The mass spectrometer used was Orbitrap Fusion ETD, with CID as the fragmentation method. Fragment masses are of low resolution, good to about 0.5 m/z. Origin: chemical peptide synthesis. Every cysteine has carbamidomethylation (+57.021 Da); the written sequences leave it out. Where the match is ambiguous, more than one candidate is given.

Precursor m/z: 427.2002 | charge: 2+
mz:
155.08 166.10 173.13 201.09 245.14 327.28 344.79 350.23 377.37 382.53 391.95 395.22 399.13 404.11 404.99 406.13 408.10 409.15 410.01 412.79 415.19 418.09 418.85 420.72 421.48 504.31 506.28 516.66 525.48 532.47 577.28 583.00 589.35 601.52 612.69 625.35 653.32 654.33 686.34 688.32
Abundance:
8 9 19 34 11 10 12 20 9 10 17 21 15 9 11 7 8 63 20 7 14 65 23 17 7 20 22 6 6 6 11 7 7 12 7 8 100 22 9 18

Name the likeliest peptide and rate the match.
1. AEM(ox)RPSF (prob. 99%)

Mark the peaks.
y1: 166.10
a2: 173.13
b2: 201.09
y5^2: 327.28
b6^2: 344.79
y3: 350.23
y6^2: 391.95
parent-18^2: 418.09
b4: 504.31
y4: 506.28
y5: 653.32
y5 isotope: 654.33
b6: 688.32